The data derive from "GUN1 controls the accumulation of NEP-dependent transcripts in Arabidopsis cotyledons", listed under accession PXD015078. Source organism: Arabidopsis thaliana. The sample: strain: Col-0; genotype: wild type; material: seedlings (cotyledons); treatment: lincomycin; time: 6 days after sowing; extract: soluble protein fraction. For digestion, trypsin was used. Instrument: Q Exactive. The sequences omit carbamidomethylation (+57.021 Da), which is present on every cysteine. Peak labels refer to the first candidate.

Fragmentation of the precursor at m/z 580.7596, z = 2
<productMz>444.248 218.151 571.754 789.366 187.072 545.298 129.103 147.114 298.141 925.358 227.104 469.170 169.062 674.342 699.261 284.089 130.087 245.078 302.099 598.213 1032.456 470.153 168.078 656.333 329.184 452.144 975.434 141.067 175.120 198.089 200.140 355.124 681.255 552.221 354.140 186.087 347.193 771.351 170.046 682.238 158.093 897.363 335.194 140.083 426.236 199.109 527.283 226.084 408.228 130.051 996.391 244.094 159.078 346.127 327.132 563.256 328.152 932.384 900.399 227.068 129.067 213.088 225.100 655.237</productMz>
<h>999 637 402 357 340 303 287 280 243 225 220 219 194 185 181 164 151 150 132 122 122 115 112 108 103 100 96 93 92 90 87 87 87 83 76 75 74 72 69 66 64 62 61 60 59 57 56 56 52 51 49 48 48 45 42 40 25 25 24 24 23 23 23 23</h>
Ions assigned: 147.114 is y1 +K | 218.151 is y2 +A | 347.193 is y3 +E | 444.248 is y4 +P | 545.298 is y5 +T | 674.342 is y6 +E | 789.366 is y7 +D | 975.434 is y9 +GE | 1032.456 is y10 +G | 186.087 is b2 +QG | 129.103 is y1-H2O | 130.087 is y1-NH3 | 200.140 is y2-H2O | 329.184 is y3-H2O | 426.236 is y4-H2O | 527.283 is y5-H2O | 656.333 is y6-H2O | 771.351 is y7-H2O | 900.399 is y8-H2O | 168.078 is b2-H2O | 169.062 is b2-NH3 | 225.100 is b3-H2O | 226.084 is b3-NH3 | 354.140 is b4-H2O | 355.124 is b4-NH3 | 469.170 is b5-H2O | 470.153 is b5-NH3 | 598.213 is b6-H2O | 699.261 is b7-H2O | 925.358 is b9-H2O | 996.391 is b10-H2O | 158.093 is a2 | 571.754 is parent-H2O++ | 159.078 is internal-GE-CO | 187.072 is internal-GE | 199.109 is internal-TP | 227.068 is internal-ED-H2O | 227.104 is internal-PE | 244.094 is internal-GGE | 245.078 is internal-ED | 284.089 is internal-GED-H2O | 298.141 is internal-PEA | 302.099 is internal-GED | 328.152 is internal-ETP | 346.127 is internal-DET
Candidates, best first: {"QGGEDETPEAK": "99%"}
PTMs: none; Chemical formula: C46H73N13O22; Calculated mass: 1159.4993 Da; Mass error: +4.6 ppm; Bonds covered: 9 of 10; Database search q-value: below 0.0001; Stretches of unproven order: G3-E4